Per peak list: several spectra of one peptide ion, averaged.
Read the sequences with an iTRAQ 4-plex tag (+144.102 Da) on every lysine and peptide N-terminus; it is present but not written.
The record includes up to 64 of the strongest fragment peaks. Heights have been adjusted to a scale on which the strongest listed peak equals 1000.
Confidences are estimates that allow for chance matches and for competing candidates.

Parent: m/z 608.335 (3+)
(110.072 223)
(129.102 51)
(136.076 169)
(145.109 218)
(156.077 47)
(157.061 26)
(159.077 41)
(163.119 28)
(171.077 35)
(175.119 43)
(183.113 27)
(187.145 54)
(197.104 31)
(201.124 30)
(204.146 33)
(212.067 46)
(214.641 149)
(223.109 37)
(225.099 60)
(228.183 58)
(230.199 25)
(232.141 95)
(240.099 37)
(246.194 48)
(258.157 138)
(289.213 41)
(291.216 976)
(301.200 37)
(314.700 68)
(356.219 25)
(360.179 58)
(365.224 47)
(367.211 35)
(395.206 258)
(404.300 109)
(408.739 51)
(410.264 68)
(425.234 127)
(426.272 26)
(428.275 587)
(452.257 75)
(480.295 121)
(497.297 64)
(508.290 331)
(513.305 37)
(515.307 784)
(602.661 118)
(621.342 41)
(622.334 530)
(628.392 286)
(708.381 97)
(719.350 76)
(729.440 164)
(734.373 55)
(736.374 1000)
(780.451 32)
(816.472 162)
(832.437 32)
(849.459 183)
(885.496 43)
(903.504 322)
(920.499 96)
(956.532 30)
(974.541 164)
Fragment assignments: 736.374 is b5; 291.216 is y1; 515.307 is y3; 428.275 is y2; 622.334 is b4; 508.290 is b3; 903.504 is y7; 628.392 is y4; 395.206 is b2; 110.072 is immonium H; 145.109 is tag ion; 849.459 is b6; 136.076 is immonium Y; 729.440 is y5; 974.541 is y8; 816.472 is y6; 214.641 is y2^2; 258.157 is y3^2; 480.295 is a3; 602.661 is parent-NH3^3; 708.381 is a5; 920.499 is b7; 232.141 is b1; 719.350 is b5-NH3; 452.257 is y7^2; 314.700 is y4^2; 410.264 is y2-H2O; 497.297 is y3-H2O; 225.099 is internal SH; 408.739 is y6^2; 365.224 is y5^2; 885.496 is y7-H2O; 159.077 is internal AS; 367.211 is a2; 204.146 is a1; 832.437 is b6-NH3; 197.104 is internal SH-CO; 956.532 is y8-H2O; 201.124 is internal LS; 183.113 is internal LS-H2O; 356.219 is y5-H2O^2
Rank 1: SYLNNLASSTLSHK
Match confidence: 0.99
Elemental formula: C74[13C]6H131N21[15N]2O25

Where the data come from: The sample material stems from Plasmodium falciparum. Ions fragmented via HCD.